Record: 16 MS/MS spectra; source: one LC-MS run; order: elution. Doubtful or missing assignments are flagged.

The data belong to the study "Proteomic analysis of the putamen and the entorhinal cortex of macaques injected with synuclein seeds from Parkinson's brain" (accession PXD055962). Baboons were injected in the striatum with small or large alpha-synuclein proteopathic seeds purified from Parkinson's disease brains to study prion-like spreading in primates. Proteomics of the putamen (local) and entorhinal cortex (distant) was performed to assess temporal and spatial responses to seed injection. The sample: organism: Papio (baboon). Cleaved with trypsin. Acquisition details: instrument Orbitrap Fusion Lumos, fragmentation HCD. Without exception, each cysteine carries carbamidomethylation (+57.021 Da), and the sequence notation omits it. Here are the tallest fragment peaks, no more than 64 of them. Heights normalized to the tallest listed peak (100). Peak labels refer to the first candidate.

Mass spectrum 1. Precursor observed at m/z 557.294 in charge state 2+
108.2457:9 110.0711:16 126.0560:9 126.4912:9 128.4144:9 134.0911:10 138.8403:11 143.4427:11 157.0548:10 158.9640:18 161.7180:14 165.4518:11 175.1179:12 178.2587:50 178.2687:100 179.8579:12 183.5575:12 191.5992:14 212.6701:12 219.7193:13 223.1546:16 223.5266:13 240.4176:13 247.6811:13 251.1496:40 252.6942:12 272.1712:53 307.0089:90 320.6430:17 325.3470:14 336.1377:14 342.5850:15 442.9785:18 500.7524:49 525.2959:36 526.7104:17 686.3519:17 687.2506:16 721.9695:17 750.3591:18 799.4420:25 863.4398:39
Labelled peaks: 175.12 (y1 +R), 750.36 (y7), 863.44 (y8 +L), 251.15 (b2 +HL), 223.15 (a2), 110.07 (imm. H)
Suggested sequence: HLLSGSCIAR - 0.90
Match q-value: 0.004

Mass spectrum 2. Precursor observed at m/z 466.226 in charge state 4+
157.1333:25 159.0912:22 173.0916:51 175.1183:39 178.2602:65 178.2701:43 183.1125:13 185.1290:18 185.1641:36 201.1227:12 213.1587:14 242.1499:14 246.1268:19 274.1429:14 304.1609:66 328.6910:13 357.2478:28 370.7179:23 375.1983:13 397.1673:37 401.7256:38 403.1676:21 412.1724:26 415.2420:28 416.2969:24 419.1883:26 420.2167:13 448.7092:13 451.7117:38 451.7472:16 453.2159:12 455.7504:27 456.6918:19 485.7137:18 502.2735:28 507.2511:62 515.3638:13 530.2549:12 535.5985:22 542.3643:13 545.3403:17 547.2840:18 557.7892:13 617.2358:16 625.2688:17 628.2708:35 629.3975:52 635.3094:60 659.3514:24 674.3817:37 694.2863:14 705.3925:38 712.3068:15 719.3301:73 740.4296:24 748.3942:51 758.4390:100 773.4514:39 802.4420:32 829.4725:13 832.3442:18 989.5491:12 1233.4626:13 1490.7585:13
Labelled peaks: 416.30 (y3 +LRK), 545.34 (y4 +E), 674.38 (y5 +E), 773.45 (y6 +V), 451.75 (y7++ +E), 502.27 (y8++ +T), 535.60 (y13+++), 328.69 (y5-H2O++), 557.79 (y9-H2O++), 625.27 (b5-H2O), 712.31 (b6-H2O)
Suggested sequence: EQNRDSETEVEELRK - 0.90
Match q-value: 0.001
Further peaks fit a co-eluting peptide: ALLQSSASR, charge 2, m/z 466.76; its peaks: 175.12 (y1), 185.13 (b2), 420.22 (y4), 507.25 (y5), 635.31 (y6), 748.39 (y7)

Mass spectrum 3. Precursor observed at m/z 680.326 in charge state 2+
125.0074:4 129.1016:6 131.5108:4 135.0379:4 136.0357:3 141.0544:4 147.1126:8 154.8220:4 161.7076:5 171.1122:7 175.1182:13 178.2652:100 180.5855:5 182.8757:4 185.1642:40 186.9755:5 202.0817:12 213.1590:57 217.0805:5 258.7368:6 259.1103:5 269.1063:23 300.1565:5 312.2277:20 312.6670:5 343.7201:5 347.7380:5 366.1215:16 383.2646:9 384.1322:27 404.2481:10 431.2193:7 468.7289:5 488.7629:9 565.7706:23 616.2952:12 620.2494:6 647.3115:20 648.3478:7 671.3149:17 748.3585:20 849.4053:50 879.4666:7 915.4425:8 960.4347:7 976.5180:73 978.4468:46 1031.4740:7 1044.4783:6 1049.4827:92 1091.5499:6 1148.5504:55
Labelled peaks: 175.12 (y1 +R), 879.47 (y8), 976.52 (y9 +P), 488.76 (y9++), 1091.55 (y10 +D), 269.11 (b2 +HM), 384.13 (b3 +D), 366.12 (b3-H2O), 671.31 (precursor-H2O++)
Suggested sequence: HMDPPPAPVQDR - 0.90
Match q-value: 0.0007

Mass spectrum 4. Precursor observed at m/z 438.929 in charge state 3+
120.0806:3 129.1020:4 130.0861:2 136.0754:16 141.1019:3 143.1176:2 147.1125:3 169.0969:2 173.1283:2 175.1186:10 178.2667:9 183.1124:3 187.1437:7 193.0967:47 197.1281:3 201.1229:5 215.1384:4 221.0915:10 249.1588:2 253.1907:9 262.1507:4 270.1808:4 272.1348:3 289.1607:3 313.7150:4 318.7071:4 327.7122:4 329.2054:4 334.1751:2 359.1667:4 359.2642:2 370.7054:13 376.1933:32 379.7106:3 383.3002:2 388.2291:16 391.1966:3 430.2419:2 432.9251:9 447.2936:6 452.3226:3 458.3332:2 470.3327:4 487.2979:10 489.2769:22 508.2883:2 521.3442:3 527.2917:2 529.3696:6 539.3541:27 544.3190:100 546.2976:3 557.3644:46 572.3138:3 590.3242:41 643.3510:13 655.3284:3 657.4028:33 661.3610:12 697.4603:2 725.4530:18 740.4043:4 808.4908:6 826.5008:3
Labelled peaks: 175.12 (y1 +R), 289.16 (y2 +N), 388.23 (y3 +V), 489.28 (y4 +T), 697.46 (b6), 826.50 (b7 +E), 272.13 (y2-NH3), 808.49 (b7-H2O), 432.93 (precursor-H2O+++)
Suggested sequence: KLDIKVETVNR - 0.90
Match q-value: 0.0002
Further peaks fit a co-eluting peptide: GYIGVVNR, charge 2, m/z 439.25; its peaks: 221.09 (b2), 334.18 (b3), 391.20 (b4), 487.30 (y4), 544.32 (y5), 657.40 (y6)

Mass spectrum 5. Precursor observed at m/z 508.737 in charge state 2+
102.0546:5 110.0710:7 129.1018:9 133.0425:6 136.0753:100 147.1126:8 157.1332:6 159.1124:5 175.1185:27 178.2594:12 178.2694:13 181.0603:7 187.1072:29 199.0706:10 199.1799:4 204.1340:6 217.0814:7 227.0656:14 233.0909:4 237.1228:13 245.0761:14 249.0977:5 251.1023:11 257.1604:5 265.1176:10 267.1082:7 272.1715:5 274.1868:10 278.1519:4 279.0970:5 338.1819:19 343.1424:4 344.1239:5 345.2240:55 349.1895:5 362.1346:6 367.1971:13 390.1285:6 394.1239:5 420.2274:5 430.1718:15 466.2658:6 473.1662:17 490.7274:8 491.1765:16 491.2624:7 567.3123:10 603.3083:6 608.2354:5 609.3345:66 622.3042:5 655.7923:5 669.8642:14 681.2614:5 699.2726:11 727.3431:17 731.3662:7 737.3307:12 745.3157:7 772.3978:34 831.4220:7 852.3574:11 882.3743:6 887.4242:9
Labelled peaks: 175.12 (y1 +R), 274.19 (y2 +V), 345.22 (y3 +A), 609.33 (y5 +TY), 772.40 (y6 +Y), 887.42 (y7 +D), 245.08 (b2 +ED), 257.16 (y2-NH3), 491.26 (y4-NH3), 227.07 (b2-H2O), 390.13 (b3-H2O), 491.18 (b4-H2O), 102.05 (a1), 217.08 (a2), 237.12 (internal YT-CO), 265.12 (internal YT), 136.08 (imm. Y)
Suggested sequence: EDYTYAVR - 0.99
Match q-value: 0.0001
Further peaks fit a co-eluting peptide: YDDMAAAMK, charge 2, m/z 508.21; its peaks: 147.11 (y1), 278.15 (y2), 279.10 (b2), 349.19 (y3), 394.12 (b3), 420.23 (y4), 622.30 (y6), 737.33 (y7), 852.36 (y8)

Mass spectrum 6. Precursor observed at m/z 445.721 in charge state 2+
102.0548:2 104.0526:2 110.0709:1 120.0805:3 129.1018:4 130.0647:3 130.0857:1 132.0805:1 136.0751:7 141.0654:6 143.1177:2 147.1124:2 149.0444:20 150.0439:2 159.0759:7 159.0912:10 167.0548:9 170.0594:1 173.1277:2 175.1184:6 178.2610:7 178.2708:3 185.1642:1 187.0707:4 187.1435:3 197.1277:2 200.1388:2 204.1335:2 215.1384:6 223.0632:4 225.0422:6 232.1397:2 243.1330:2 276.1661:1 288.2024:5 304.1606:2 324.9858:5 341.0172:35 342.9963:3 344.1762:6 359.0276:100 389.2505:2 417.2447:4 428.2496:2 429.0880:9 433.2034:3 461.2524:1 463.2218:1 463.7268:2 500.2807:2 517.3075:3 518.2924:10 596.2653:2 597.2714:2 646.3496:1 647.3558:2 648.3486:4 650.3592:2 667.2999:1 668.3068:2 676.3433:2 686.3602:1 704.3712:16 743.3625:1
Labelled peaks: 175.12 (y1 +R), 288.20 (y2 +L), 417.24 (y3 +E), 518.29 (y4 +T), 704.37 (y5 +W), 187.07 (b2 +GE), 500.28 (y4-H2O), 686.36 (y5-H2O), 344.18 (y5-NH3++), 159.08 (a2), 102.05 (imm. E), 159.09 (imm. W)
Suggested sequence: GEWTELR - 0.98
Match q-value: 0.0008

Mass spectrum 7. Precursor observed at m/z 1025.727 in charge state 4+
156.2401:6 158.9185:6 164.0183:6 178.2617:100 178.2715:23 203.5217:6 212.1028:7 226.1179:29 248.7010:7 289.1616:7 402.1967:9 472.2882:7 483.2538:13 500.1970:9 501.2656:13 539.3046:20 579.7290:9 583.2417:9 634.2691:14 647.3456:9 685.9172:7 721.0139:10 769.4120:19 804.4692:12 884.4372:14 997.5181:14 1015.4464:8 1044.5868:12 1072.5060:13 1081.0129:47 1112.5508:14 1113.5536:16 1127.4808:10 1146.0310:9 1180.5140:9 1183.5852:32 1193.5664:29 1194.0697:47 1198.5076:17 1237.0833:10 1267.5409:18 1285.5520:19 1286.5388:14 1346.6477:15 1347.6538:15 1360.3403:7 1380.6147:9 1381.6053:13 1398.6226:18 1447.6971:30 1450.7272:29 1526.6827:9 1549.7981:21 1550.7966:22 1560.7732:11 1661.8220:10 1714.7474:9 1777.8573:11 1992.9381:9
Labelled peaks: 289.16 (y2 +NR), 539.30 (y4 +HL), 769.41 (y6 +MV), 884.44 (y7 +D), 997.52 (y8 +L), 1112.55 (y9 +D), 1183.59 (y10 +A), 1346.65 (y11 +Y), 1447.70 (y12 +T), 1560.77 (y13 +L), 1661.82 (y14 +T), 1992.94 (y17 +SED), 1081.01 (y19++ +PA), 721.01 (y19+++), 1193.57 (y21++ +PQ), 1237.08 (y22++ +S), 1127.48 (b10), 1198.51 (b11 +A), 1285.55 (b12 +S), 1398.62 (b13 +I), 1526.68 (b14 +Q), 1714.75 (b16 +TS), 1072.51 (y19-NH3++), 1267.54 (b12-H2O), 634.27 (b12-H2O++), 1380.61 (b13-H2O), 1381.61 (b13-NH3), 212.10 (internal PN), 226.12 (internal PQ), 500.20 (internal PASED), 1113.55 (y9 isotope), 1194.07 (y21++ isotope), 1347.65 (y11 isotope)
Suggested sequence: AAEPNNHTEYASIQTSPQPASEDTLTYADLDMVHLNR - 0.99
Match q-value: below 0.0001
Further peaks fit a co-eluting peptide: TSVNVVGDSFGAGIVYHLSK, charge 2, m/z 1025.53; its peaks: 402.20 (b4), 501.27 (b5), 647.35 (y5), 1044.59 (y10), 1450.73 (y14), 1549.80 (y15)

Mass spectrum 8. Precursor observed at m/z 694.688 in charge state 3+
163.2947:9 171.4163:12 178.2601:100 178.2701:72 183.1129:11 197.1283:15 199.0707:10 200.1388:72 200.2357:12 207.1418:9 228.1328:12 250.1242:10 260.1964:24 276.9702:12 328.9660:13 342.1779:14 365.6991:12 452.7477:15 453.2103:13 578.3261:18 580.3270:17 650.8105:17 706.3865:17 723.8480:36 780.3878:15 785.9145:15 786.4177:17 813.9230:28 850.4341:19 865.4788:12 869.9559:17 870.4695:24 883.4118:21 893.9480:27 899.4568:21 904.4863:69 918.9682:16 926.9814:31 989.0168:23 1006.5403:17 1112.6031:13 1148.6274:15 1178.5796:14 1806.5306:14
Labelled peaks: 260.20 (y2 +IK), 578.33 (y5 +GFN), 706.39 (y6 +Q), 904.49 (y8 +PT), 452.75 (y8++), 785.91 (y14++), 850.43 (y15++ +E), 893.95 (y16++ +S), 197.13 (a2), 453.21 (internal DISH), 786.42 (y14++ isotope)
Suggested sequence: (-17.03)-QLASEDISHITPTQGFNIK - 0.90
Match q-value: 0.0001

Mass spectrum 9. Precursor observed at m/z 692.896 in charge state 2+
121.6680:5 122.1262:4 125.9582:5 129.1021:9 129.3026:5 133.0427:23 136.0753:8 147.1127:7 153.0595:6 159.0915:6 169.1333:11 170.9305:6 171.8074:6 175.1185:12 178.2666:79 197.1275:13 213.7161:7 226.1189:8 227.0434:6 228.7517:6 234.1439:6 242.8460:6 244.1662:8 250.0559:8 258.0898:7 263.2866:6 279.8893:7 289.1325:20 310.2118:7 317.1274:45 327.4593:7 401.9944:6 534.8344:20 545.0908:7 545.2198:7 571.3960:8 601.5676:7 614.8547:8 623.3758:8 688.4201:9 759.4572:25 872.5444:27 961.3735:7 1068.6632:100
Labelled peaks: 147.11 (y1 +K), 234.14 (y2 +S), 688.42 (y6), 759.46 (y7 +A), 872.54 (y8 +L), 1068.66 (y10 +PV), 534.83 (y10++), 614.85 (y11++ +C), 317.13 (b3 +VGC), 129.10 (a2), 289.13 (a3), 169.13 (internal PV-CO), 197.13 (internal PV), 258.09 (internal CP), 310.21 (internal PVL), 623.38 (internal PVLALE), 133.04 (imm. C(cam))
Suggested sequence: VGCPVLALEVLSK - 0.99
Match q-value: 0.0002

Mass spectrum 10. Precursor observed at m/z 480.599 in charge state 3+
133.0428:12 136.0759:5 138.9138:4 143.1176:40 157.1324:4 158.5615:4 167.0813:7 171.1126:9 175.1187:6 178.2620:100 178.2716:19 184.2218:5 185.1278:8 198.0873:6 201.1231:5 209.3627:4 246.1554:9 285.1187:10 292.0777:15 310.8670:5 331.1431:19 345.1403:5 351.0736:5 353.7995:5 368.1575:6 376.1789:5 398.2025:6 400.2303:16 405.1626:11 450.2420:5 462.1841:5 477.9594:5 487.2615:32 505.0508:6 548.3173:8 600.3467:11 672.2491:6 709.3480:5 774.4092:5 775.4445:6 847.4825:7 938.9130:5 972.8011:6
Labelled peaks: 175.12 (y1 +R), 400.23 (y4 +GAP), 487.26 (y5 +S), 600.35 (y6 +L), 709.35 (b7-H2O)
Suggested sequence: ADIQLDALLSGAPR - 0.90
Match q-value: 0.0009

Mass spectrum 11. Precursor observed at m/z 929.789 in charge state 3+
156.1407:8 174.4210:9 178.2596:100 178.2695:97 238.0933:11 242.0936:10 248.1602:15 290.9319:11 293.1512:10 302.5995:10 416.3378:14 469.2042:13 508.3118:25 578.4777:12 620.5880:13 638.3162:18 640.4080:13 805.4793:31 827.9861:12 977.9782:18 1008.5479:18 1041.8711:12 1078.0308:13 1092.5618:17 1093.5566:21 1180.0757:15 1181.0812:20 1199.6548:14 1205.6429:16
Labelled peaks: 248.16 (y2 +TK), 508.31 (y4 +FI), 805.48 (y7 +PSI), 1092.56 (y10 +GDD), 1205.64 (y11 +I), 977.98 (y19++), 1078.03 (y21++ +SI), 1180.08 (y23++ +GF), 469.20 (b6-NH3), 1093.56 (y10 isotope)
Suggested sequence: GNSGLGFSIAGGTDNPHIGDDPSIFITK - 0.90
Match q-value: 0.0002

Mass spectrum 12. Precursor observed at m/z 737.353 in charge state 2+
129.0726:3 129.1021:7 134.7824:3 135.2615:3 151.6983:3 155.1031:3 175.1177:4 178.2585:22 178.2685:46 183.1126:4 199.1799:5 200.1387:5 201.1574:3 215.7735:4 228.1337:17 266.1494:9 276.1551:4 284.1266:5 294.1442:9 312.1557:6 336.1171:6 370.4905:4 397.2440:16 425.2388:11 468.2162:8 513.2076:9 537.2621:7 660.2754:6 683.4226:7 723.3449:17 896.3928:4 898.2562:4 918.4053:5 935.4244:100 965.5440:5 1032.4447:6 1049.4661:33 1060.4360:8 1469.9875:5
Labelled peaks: 276.16 (y2 +EK), 537.26 (y4 +NF), 723.34 (y5 +W), 935.42 (y7 +PD), 468.22 (y7++), 1049.47 (y8 +N), 312.16 (b3 +(-17.03)-QSI), 425.24 (b4 +I), 129.10 (y1-H2O), 918.41 (y7-NH3), 1032.44 (y8-NH3), 294.14 (b3-H2O), 397.24 (a4), 200.14 (internal IN-CO), 228.13 (internal IN), 513.21 (internal NPDW), 660.28 (internal PDWNF)
Suggested sequence: (-17.03)-QSIINPDWNFEK - 0.99
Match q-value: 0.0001

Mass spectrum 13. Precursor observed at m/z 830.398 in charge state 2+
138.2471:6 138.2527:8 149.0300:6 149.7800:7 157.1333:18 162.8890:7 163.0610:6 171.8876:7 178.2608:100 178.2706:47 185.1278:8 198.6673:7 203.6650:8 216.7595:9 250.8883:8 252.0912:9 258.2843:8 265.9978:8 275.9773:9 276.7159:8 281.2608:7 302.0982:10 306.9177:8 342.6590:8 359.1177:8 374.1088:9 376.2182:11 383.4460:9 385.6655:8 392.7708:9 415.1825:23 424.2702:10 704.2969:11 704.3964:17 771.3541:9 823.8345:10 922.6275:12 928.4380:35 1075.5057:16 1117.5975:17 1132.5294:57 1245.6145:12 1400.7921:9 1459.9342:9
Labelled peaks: 376.22 (y4), 928.44 (y8), 1075.51 (y9 +F), 1132.53 (y10 +G), 1245.61 (y11 +L), 185.13 (b2 +LA), 415.18 (b4 +DD), 157.13 (a2), 302.10 (internal ADD)
Suggested sequence: LADDLGFEFFEASAK - 0.90
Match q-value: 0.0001

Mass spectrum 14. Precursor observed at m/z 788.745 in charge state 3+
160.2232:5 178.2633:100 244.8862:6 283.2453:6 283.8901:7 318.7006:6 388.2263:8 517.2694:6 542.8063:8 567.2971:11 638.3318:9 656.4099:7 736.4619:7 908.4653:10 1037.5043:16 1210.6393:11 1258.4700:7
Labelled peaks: 567.30 (y4), 638.33 (y5 +A), 908.47 (y8 +AAQ), 1037.50 (y9 +E), 736.46 (b7), 1210.64 (b12-H2O)
Suggested sequence: TPIPILTYQGGSVEAAQAFLCK - 0.60

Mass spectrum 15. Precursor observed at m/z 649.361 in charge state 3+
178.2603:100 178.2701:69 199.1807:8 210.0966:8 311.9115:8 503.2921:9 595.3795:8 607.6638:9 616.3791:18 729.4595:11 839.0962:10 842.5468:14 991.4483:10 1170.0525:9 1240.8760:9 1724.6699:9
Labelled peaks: 503.29 (y4), 616.38 (y5 +I), 729.46 (y6 +I), 842.55 (y7 +L), 991.45 (b10)
Suggested sequence: GFTLNDAANSLLIITQVR - 0.90
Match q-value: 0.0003

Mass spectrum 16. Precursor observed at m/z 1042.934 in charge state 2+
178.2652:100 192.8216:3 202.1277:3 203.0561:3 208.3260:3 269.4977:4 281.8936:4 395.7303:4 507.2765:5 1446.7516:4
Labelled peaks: 507.28 (y5)
Suggested sequence: GSEYDDFLDEFMESVSSK - 0.60